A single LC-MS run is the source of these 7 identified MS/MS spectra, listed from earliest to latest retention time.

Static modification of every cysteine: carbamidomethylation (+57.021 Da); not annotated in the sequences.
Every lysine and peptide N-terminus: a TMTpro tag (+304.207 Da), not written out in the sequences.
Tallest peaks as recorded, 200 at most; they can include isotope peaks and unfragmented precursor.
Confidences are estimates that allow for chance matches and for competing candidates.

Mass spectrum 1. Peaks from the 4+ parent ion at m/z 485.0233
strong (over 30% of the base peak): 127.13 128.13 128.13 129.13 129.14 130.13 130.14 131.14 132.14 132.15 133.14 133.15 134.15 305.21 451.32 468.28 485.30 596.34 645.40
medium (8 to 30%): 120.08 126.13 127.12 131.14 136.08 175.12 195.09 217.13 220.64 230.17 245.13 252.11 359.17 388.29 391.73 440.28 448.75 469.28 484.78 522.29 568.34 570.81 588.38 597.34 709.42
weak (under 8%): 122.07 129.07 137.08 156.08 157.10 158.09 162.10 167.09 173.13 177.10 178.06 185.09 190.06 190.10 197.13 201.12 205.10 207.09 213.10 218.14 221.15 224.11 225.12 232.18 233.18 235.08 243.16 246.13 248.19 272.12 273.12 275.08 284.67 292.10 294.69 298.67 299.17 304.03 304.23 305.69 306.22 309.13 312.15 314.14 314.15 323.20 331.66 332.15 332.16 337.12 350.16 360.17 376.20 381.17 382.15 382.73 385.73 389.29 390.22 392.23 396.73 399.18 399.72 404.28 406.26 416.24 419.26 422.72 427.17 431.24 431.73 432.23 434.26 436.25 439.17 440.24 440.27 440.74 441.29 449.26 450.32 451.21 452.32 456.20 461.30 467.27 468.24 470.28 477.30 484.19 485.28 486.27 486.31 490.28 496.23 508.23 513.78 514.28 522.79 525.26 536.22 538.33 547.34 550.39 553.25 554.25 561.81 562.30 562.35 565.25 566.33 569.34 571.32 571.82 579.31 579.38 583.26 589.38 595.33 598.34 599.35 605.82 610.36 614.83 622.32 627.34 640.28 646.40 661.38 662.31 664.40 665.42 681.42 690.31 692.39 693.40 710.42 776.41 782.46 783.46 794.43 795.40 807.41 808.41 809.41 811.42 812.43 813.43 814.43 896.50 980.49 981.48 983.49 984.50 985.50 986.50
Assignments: 451.32 (y1 +K), 588.38 (y2 +H), 294.69 (y2^2), 645.40 (y3 +G), 323.20 (y3^2), 782.46 (y4 +H), 391.73 (y4^2), 896.50 (y5 +N), 448.75 (y5^2), 522.29 (y6^2 +F), 570.81 (y7^2 +P), 468.28 (b1 +Y), 596.34 (b2 +Q), 709.42 (b3 +L), 440.24 (y5-17^2), 513.78 (y6-17^2), 562.30 (y7-17^2), 605.82 (y8-17^2), 579.31 (b2-17), 692.39 (b3-17), 440.28 (a1), 568.34 (a2), 681.42 (a3), 157.10 (SP-28 internal), 167.09 (HG-28 internal), 173.13 (LS-28 internal), 185.09 (SP internal), 195.09 (HG internal), 201.12 (LS internal), 217.13 (PF-28 internal), 224.11 (NH-28 internal), 245.13 (PF internal), 252.11 (NH internal), 309.13 (NHG internal), 314.15 (SPF-18 internal), 332.15 (HGH internal), 332.16 (SPF internal), 359.17 (PFN internal), 399.18 (FNH internal), 456.20 (FNHG internal), 496.23 (PFNH internal), 553.25 (PFNHG internal), 690.31 (PFNHGH internal), 120.08 (imm(F)), 136.08 (imm(Y)), 305.21 (whole tag), 126.13 (reporter ion), 127.12 (reporter ion), 127.13 (reporter ion), 128.13 (reporter ion), 128.13 (reporter ion), 129.13 (reporter ion), 129.14 (reporter ion), 130.13 (reporter ion), 130.14 (reporter ion), 131.14 (reporter ion), 131.14 (reporter ion), 132.14 (reporter ion), 132.15 (reporter ion), 133.14 (reporter ion), 133.15 (reporter ion), 134.15 (reporter ion), 137.08 (imm(Y) 13C), 218.14 (PF-28 internal 13C), 246.13 (PF internal 13C), 306.22 (whole tag 13C), 360.17 (PFN internal 13C), 392.23 (y4^2 13C), 440.74 (y5-17^2 13C), 441.29 (a1 13C), 449.26 (y5^2 13C), 452.32 (y1 13C), 469.28 (b1 13C), 470.28 (b1 13C2), 514.28 (y6-17^2 13C), 522.79 (y6^2 13C), 554.25 (PFNHG internal 13C), 569.34 (a2 13C), 571.32 (y7^2 13C), 571.82 (y7^2 13C2), 589.38 (y2 13C), 597.34 (b2 13C), 598.34 (b2 13C2), 646.40 (y3 13C), 693.40 (b3-17 13C), 710.42 (b3 13C), 783.46 (y4 13C)
Proposed peptide: YQLSPFNHGHK picked at isotope +1, very strong

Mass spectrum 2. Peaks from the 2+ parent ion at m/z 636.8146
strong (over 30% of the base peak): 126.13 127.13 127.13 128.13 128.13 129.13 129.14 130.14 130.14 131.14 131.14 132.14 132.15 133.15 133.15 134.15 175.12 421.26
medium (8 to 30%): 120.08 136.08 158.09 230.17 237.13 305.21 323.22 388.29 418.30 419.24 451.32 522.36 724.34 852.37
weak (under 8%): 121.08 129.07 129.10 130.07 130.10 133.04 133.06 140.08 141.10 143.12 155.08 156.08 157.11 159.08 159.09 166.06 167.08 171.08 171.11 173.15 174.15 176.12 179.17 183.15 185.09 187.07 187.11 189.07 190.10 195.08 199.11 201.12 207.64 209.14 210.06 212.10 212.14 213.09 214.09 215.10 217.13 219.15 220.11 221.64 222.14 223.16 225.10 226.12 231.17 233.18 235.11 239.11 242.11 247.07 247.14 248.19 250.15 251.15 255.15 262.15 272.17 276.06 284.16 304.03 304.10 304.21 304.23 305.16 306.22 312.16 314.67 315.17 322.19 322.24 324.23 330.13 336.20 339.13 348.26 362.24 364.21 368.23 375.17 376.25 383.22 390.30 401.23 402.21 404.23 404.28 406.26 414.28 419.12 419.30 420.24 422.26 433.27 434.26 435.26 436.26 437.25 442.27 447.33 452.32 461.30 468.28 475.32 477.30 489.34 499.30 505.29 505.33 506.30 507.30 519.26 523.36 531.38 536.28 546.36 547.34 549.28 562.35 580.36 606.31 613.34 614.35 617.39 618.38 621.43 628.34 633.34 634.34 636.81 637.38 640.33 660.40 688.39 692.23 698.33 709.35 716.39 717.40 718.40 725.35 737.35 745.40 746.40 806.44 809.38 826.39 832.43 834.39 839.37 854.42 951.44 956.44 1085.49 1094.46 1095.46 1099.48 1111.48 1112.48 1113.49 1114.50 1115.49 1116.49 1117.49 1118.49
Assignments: 175.12 (y1 +R), 322.19 (y2 +F), 421.26 (y3 +V), 536.28 (y4 +D), 724.34 (y6 +GM), 839.37 (y7 +N(+0.98)), 434.26 (b1 +E), 549.28 (b2 +N(+0.98)), 606.31 (b3 +G), 737.35 (b4 +M), 852.37 (b5 +D), 951.44 (b6 +V), 157.11 (y1-18), 158.09 (y1-17), 305.16 (y2-17), 404.23 (y3-17), 519.26 (y4-17), 406.26 (a1), 709.35 (a4), 636.81 (precursor^2), 304.10 (N(+0.98)GM internal), 419.12 (N(+0.98)GMD internal), 120.08 (imm(F)), 305.21 (whole tag), 126.13 (reporter ion), 127.13 (reporter ion), 127.13 (reporter ion), 128.13 (reporter ion), 128.13 (reporter ion), 129.13 (reporter ion), 129.14 (reporter ion), 130.14 (reporter ion), 130.14 (reporter ion), 131.14 (reporter ion), 131.14 (reporter ion), 132.14 (reporter ion), 132.15 (reporter ion), 133.15 (reporter ion), 133.15 (reporter ion), 134.15 (reporter ion), 121.08 (imm(F) 13C), 176.12 (y1 13C), 306.22 (whole tag 13C), 422.26 (y3 13C), 435.26 (b1 13C), 725.35 (y6 13C)
Proposed peptide: EN(+0.98)GMDVFR, very strong

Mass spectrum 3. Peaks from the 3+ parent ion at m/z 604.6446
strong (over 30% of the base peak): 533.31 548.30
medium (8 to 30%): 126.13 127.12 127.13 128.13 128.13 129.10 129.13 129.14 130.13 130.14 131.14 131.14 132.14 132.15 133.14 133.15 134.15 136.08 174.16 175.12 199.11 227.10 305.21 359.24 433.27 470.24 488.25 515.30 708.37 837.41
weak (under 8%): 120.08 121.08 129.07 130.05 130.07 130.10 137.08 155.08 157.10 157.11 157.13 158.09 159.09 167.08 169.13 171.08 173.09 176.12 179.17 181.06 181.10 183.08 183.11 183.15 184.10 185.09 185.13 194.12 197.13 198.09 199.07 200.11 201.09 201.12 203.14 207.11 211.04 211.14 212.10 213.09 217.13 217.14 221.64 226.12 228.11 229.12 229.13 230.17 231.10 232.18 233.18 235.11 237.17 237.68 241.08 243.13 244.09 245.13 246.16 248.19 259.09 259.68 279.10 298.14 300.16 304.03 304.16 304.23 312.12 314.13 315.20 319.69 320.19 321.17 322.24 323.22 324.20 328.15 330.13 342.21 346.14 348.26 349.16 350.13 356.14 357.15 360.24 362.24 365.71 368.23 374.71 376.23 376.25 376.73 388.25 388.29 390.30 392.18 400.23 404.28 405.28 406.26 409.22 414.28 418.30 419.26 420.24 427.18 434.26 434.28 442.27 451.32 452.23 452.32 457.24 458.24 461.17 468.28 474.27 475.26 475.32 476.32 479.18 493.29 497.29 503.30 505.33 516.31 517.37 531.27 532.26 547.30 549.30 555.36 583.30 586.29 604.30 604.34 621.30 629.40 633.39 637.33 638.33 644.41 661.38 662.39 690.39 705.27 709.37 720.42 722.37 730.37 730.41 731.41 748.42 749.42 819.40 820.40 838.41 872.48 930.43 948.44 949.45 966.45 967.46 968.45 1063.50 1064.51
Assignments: 175.12 (y1 +R), 246.16 (y2 +A), 359.24 (y3 +L), 474.27 (y4 +D), 637.33 (y5 +Y), 708.37 (y6 +A), 837.41 (y7 +E), 966.45 (y8 +E), 1063.50 (y9 +P), 532.26 (y9^2), 433.27 (b1 +Q), 548.30 (b2 +D), 661.38 (b3 +L), 748.42 (b4 +S), 157.11 (y1-18), 158.09 (y1-17), 229.13 (y2-17), 342.21 (y3-17), 457.24 (y4-17), 819.40 (y7-18), 948.44 (y8-18), 531.27 (b2-17), 730.41 (b4-18), 405.28 (a1), 633.39 (a3), 720.42 (a4), 300.16 (DLA internal), 312.12 (EEA-18 internal), 314.13 (SPE internal), 330.13 (EEA internal), 350.13 (AYD internal), 356.14 (PEE internal), 392.18 (YDL internal), 427.18 (PEEA internal), 479.18 (EAYD internal), 705.27 (PEEAYD internal), 136.08 (imm(Y)), 305.21 (whole tag), 126.13 (reporter ion), 127.12 (reporter ion), 127.13 (reporter ion), 128.13 (reporter ion), 128.13 (reporter ion), 129.13 (reporter ion), 129.14 (reporter ion), 130.13 (reporter ion), 130.14 (reporter ion), 131.14 (reporter ion), 131.14 (reporter ion), 132.14 (reporter ion), 132.15 (reporter ion), 133.14 (reporter ion), 133.15 (reporter ion), 134.15 (reporter ion), 137.08 (imm(Y) 13C), 176.12 (y1 13C), 357.15 (PEE internal 13C), 360.24 (y3 13C), 434.28 (b1 13C), 549.30 (b2 13C), 638.33 (y5 13C), 662.39 (b3 13C), 709.37 (y6 13C), 731.41 (b4-18 13C), 749.42 (b4 13C), 820.40 (y7-18 13C), 838.41 (y7 13C), 949.45 (y8-18 13C), 967.46 (y8 13C), 968.45 (y8 13C2), 1064.51 (y9 13C)
Proposed peptide: QDLSPEEAYDLAR picked at isotope +1, very strong

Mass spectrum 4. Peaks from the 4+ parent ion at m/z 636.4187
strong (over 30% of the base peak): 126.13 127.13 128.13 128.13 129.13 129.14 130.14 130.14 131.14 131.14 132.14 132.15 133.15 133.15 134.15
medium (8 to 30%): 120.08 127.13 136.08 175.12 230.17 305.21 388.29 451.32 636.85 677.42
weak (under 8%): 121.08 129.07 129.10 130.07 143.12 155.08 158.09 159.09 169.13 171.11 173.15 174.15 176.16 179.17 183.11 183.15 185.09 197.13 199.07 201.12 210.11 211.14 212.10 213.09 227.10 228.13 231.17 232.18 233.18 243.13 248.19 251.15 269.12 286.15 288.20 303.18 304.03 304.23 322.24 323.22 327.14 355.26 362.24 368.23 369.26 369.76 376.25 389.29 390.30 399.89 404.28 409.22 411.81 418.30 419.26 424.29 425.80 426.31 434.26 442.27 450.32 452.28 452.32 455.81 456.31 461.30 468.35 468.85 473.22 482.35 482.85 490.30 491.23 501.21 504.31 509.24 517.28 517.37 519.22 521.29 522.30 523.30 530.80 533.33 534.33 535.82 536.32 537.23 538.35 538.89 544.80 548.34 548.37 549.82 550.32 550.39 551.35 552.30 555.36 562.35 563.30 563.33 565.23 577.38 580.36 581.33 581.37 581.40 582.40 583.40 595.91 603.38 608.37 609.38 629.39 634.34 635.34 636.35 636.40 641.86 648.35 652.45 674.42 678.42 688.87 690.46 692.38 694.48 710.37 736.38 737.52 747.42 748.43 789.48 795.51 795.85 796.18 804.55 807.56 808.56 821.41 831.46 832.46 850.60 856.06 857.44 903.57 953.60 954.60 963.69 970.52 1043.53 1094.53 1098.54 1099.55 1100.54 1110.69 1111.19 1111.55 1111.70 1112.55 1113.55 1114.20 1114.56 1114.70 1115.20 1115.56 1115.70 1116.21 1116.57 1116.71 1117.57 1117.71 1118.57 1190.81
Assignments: 451.32 (y1 +K), 580.36 (y2 +E), 677.42 (y3 +P), 555.36 (y4^2 +K), 737.52 (b1 +K), 369.26 (b1^2), 850.60 (b2 +L), 425.80 (b2^2), 963.69 (b3 +I), 482.35 (b3^2), 538.89 (b4^2 +L), 1190.81 (b6 +GG), 595.91 (b6^2), 652.45 (b7^2 +L), 562.35 (y2-18), 228.13 (LGG internal), 305.21 (whole tag), 126.13 (reporter ion), 127.13 (reporter ion), 127.13 (reporter ion), 128.13 (reporter ion), 128.13 (reporter ion), 129.13 (reporter ion), 129.14 (reporter ion), 130.14 (reporter ion), 130.14 (reporter ion), 131.14 (reporter ion), 131.14 (reporter ion), 132.14 (reporter ion), 132.15 (reporter ion), 133.15 (reporter ion), 133.15 (reporter ion), 134.15 (reporter ion), 369.76 (b1^2 13C), 426.31 (b2^2 13C), 452.32 (y1 13C), 482.85 (b3^2 13C), 581.37 (y2 13C), 678.42 (y3 13C)
Proposed peptide: KLILGGLEKPEK picked at isotope +1, very strong

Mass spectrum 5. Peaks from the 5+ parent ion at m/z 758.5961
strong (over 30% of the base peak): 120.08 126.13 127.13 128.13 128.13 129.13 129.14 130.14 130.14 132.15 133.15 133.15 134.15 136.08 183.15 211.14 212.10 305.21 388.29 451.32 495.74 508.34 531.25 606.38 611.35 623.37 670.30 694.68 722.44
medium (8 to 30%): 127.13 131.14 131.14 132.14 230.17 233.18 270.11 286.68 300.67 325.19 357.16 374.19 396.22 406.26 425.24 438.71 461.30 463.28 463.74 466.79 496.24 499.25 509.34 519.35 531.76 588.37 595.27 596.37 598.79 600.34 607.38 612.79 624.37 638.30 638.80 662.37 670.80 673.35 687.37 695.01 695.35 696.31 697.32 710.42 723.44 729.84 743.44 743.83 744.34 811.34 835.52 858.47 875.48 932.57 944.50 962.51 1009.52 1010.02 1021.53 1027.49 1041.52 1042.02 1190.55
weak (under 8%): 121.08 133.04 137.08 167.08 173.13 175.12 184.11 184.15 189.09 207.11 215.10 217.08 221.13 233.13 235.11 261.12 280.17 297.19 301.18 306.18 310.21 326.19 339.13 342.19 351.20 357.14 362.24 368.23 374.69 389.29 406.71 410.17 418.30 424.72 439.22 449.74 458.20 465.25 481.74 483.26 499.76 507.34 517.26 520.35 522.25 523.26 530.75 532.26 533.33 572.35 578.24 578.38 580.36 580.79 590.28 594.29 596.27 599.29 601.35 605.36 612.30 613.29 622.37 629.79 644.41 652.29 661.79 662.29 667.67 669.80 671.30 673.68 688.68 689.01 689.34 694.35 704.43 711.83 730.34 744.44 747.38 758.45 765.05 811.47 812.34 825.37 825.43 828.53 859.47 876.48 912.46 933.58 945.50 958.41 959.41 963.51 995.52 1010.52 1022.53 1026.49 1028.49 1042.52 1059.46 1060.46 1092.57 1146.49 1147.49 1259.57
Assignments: 451.32 (y1 +K), 508.34 (y2 +G), 623.37 (y3 +D), 722.44 (y4 +V), 835.52 (y5 +L), 932.57 (y6 +P), 466.79 (y6^2), 362.24 (b1 +G), 463.28 (b2 +T), 600.34 (b3 +H), 300.67 (b3^2), 747.38 (b4 +M(+15.99)), 374.19 (b4^2), 438.71 (b5^2 +E), 495.74 (b6^2 +N), 531.25 (b7^2 +A), 612.79 (b8^2 +Y), 670.30 (b9^2 +D), 743.83 (b10^2 +F), 825.37 (b11^2 +Y), 1041.52 (b12^2 +K), 694.68 (b12^3), 765.05 (b14^3 +PN), 605.36 (y3-18), 704.43 (y4-18), 522.25 (b7-18^2), 661.79 (b9-17^2), 572.35 (a3), 183.15 (PL-28 internal), 184.11 (PN-28 internal), 189.09 (SE-28 internal), 207.11 (AY-28 internal), 211.14 (PL internal), 212.10 (PN internal), 215.10 (VD internal), 217.08 (SE internal), 233.13 (YP-28 internal), 235.11 (AY internal), 261.12 (YP internal), 310.21 (PLV internal), 325.19 (PNL internal), 396.22 (PNLA internal), 425.24 (PLVD internal), 483.26 (PNLAS internal), 596.37 (YK internal), 612.30 (PNLASE internal), 644.41 (KPN internal), 743.44 (FYK internal), 858.47 (DFYK internal), 120.08 (imm(F)), 136.08 (imm(Y)), 305.21 (whole tag), 126.13 (reporter ion), 127.13 (reporter ion), 127.13 (reporter ion), 128.13 (reporter ion), 128.13 (reporter ion), 129.13 (reporter ion), 129.14 (reporter ion), 130.14 (reporter ion), 130.14 (reporter ion), 131.14 (reporter ion), 131.14 (reporter ion), 132.14 (reporter ion), 132.15 (reporter ion), 133.15 (reporter ion), 133.15 (reporter ion), 134.15 (reporter ion), 121.08 (imm(F) 13C), 137.08 (imm(Y) 13C), 184.15 (PL-28 internal 13C), 301.18 (b3^2 13C), 326.19 (PNL internal 13C), 374.69 (b4^2 13C), 439.22 (b5^2 13C), 496.24 (b6^2 13C), 509.34 (y2 13C), 531.76 (b7^2 13C), 532.26 (b7^2 13C2), 601.35 (b3 13C), 613.29 (b8^2 13C), 624.37 (y3 13C), 662.29 (b9-17^2 13C), 670.80 (b9^2 13C), 671.30 (b9^2 13C2), 695.01 (b12^3 13C), 695.35 (b12^3 13C2), 723.44 (y4 13C), 744.34 (b10^2 13C), 744.44 (FYK internal 13C), 859.47 (DFYK internal 13C), 933.58 (y6 13C), 1042.02 (b12^2 13C), 1042.52 (b12^2 13C2)
Proposed peptide: GTHM(+15.99)ENAYDFYKPNLASEYPLVDGK picked at isotope +1, very strong

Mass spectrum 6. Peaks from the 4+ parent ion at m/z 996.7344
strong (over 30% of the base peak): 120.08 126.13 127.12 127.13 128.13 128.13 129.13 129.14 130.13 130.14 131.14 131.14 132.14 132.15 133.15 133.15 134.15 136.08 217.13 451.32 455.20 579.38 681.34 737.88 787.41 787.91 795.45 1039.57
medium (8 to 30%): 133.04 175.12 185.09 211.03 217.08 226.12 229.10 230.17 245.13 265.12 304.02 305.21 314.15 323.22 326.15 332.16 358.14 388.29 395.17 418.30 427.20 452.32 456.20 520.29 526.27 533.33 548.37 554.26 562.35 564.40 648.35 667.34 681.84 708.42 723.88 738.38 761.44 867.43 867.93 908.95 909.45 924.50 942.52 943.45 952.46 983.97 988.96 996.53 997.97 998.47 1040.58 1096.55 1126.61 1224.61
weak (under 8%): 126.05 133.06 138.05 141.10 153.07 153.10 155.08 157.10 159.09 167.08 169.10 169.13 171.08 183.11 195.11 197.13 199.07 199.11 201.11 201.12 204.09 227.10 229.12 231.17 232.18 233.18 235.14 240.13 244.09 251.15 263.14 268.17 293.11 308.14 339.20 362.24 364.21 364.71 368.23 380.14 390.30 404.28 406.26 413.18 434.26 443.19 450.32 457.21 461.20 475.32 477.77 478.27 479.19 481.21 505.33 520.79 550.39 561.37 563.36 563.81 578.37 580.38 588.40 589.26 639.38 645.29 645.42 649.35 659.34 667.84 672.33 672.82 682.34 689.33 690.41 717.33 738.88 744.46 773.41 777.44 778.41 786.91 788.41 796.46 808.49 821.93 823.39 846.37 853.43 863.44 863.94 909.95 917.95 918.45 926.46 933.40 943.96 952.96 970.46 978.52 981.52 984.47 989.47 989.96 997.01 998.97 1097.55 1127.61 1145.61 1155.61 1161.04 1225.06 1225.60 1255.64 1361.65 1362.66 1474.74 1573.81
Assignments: 451.32 (y1 +K), 579.38 (y2 +Q), 708.42 (y3 +E), 795.45 (y4 +S), 942.52 (y5 +F), 1039.57 (y6 +P), 520.29 (y6^2), 1126.61 (y7 +S), 563.81 (y7^2), 1255.64 (y8 +E), 418.30 (b1 +I), 533.33 (b2 +D), 648.35 (b3 +D), 761.44 (b4 +I), 924.50 (b5 +Y), 981.52 (b6 +G), 1096.55 (b7 +D), 1224.61 (b8 +Q), 681.34 (b9^2 +H), 1474.74 (b10 +L), 737.88 (b10^2), 1573.81 (b11 +V), 787.41 (b11^2), 867.43 (b12^2 +C), 917.95 (b13^2 +T), 561.37 (y2-18), 562.35 (y2-17), 690.41 (y3-18), 777.44 (y4-18), 672.33 (b9-18^2), 672.82 (b9-17^2), 778.41 (b11-18^2), 908.95 (b13-18^2), 988.96 (b14-18^2), 390.30 (a1), 505.33 (a2), 157.10 (SP-28 internal), 167.08 (SP-18 internal), 185.09 (SP internal), 195.11 (PP internal), 199.07 (ES-18 internal), 201.12 (DI-28 internal), 217.08 (ES internal), 217.13 (PF-28 internal), 229.12 (DI internal), 235.14 (VY-28 internal), 244.09 (DQ internal), 245.13 (PF internal), 251.15 (HL internal), 263.14 (VY internal), 265.12 (YE-28 internal), 293.11 (YE internal), 314.15 (SPF-18 internal), 332.16 (SPF internal), 380.14 (YES internal), 461.20 (ESPF internal), 589.26 (PFSEQ internal), 120.08 (imm(F)), 133.04 (imm(C(cam))), 136.08 (imm(Y)), 305.21 (whole tag), 126.13 (reporter ion), 127.12 (reporter ion), 127.13 (reporter ion), 128.13 (reporter ion), 128.13 (reporter ion), 129.13 (reporter ion), 129.14 (reporter ion), 130.13 (reporter ion), 130.14 (reporter ion), 131.14 (reporter ion), 131.14 (reporter ion), 132.14 (reporter ion), 132.15 (reporter ion), 133.15 (reporter ion), 133.15 (reporter ion), 134.15 (reporter ion), 452.32 (y1 13C), 520.79 (y6^2 13C), 563.36 (y2-17 13C), 580.38 (y2 13C), 649.35 (b3 13C), 681.84 (b9^2 13C), 682.34 (b9^2 13C2), 738.38 (b10^2 13C), 738.88 (b10^2 13C2), 787.91 (b11^2 13C), 788.41 (b11^2 13C2), 796.46 (y4 13C), 867.93 (b12^2 13C), 909.45 (b13-18^2 13C), 909.95 (b13-18^2 13C2), 918.45 (b13^2 13C), 989.47 (b14-18^2 13C), 1040.58 (y6 13C), 1097.55 (b7 13C), 1127.61 (y7 13C), 1225.60 (b8 13C)
Proposed peptide: IDDIYGDQHLVCTCPPM(+15.99)EVYESPFSEQK picked at isotope +2, strong

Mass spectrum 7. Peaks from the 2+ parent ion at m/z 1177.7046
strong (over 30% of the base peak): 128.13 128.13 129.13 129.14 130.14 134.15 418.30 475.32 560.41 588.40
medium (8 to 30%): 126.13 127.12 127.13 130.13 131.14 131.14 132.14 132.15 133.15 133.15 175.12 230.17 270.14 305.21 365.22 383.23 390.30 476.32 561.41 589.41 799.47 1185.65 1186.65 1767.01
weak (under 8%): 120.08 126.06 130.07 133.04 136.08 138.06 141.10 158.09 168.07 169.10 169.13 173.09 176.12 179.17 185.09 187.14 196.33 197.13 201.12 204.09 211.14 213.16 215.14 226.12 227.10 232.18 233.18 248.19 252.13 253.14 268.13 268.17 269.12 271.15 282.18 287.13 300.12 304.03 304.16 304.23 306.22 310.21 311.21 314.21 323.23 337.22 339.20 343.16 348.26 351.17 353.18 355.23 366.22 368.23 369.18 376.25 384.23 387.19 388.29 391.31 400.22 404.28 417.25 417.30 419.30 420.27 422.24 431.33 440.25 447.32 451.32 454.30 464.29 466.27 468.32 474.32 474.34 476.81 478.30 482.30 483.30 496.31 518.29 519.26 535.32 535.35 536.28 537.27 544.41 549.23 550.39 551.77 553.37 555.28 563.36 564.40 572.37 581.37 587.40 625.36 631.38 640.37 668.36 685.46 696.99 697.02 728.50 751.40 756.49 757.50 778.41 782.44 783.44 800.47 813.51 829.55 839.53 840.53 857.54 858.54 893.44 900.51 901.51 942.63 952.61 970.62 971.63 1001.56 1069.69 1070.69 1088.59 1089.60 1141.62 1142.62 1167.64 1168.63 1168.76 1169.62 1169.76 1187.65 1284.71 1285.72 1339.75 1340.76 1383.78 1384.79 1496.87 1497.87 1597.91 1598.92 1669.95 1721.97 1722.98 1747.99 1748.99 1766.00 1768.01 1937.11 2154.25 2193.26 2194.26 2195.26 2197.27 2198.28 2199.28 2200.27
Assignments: 175.12 (y1 +R), 304.16 (y2 +E), 417.25 (y3 +I), 518.29 (y4 +T), 631.38 (y5 +L), 799.47 (y7 +PA), 900.51 (y8 +T), 1001.56 (y9 +T), 1088.59 (y10 +S), 1185.65 (y11 +P), 1284.71 (y12 +V), 1383.78 (y13 +V), 1496.87 (y14 +I), 1597.91 (y15 +T), 1766.00 (y17 +PA), 418.30 (b1 +L), 475.32 (b2 +G), 588.40 (b3 +L), 685.46 (b4 +P), 756.49 (b5 +A), 857.54 (b6 +T), 970.62 (b7 +I), 1069.69 (b8 +V), 1168.76 (b9 +V), 158.09 (y1-17), 287.13 (y2-17), 400.22 (y3-17), 782.44 (y7-17), 536.28 (y10-17^2), 1167.64 (y11-18), 1168.63 (y11-17), 1747.99 (y17-18), 1748.99 (y17-17), 839.53 (b6-18), 952.61 (b7-18), 390.30 (a1), 447.32 (a2), 560.41 (a3), 728.50 (a5), 829.55 (a6), 942.63 (a7), 141.10 (PA-28 internal), 169.10 (PA internal), 169.13 (VP-28 internal), 173.09 (AT internal), 185.09 (PS internal), 187.14 (TI-28 internal), 197.13 (VP internal), 211.14 (LP internal), 213.16 (IV internal), 215.14 (TI internal), 252.13 (PAT-18 internal), 268.17 (GLP internal), 270.14 (PAT internal), 282.18 (LPA internal), 314.21 (TIV internal), 339.20 (GLPA internal), 383.23 (LPAT internal), 387.19 (PSTT internal), 482.30 (PATIV internal), 496.31 (PALTI internal), 555.28 (PSTTPA internal), 581.37 (PATIVV internal), 625.36 (PALTIE internal), 305.21 (whole tag), 126.13 (reporter ion), 127.12 (reporter ion), 127.13 (reporter ion), 128.13 (reporter ion), 128.13 (reporter ion), 129.13 (reporter ion), 129.14 (reporter ion), 130.13 (reporter ion), 130.14 (reporter ion), 131.14 (reporter ion), 131.14 (reporter ion), 132.14 (reporter ion), 132.15 (reporter ion), 133.15 (reporter ion), 133.15 (reporter ion), 134.15 (reporter ion), 176.12 (y1 13C), 253.14 (PAT-18 internal 13C), 271.15 (PAT internal 13C), 306.22 (whole tag 13C), 384.23 (LPAT internal 13C), 391.31 (a1 13C), 419.30 (b1 13C), 476.32 (b2 13C), 483.30 (PATIV internal 13C), 561.41 (a3 13C), 589.41 (b3 13C), 757.50 (b5 13C), 783.44 (y7-17 13C), 800.47 (y7 13C), 840.53 (b6-18 13C), 858.54 (b6 13C), 901.51 (y8 13C), 971.63 (b7 13C), 1070.69 (b8 13C), 1089.60 (y10 13C), 1169.62 (y11-17 13C), 1169.76 (b9 13C), 1186.65 (y11 13C), 1187.65 (y11 13C2), 1285.72 (y12 13C), 1384.79 (y13 13C), 1497.87 (y14 13C), 1598.92 (y15 13C), 1767.01 (y17 13C), 1768.01 (y17 13C2)
Proposed peptide: LGLPATIVVPSTTPALTIER picked at isotope +1, very strong

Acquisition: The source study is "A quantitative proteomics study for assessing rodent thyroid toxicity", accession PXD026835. Sample origin: Rattus norvegicus. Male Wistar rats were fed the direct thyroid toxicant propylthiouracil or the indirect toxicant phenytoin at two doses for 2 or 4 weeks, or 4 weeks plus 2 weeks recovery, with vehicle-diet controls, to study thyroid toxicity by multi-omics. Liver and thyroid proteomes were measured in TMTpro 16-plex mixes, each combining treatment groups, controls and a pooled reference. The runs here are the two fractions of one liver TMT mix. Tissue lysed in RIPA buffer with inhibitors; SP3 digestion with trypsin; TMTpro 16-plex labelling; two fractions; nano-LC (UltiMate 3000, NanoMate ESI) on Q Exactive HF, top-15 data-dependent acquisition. Recorded for this sample: strain: Wistar (RjHan:WI), male; material: liver; fraction: 2. Cleaved with trypsin. For these measurements the instrument was Q Exactive HF and fragmentation was done by HCD.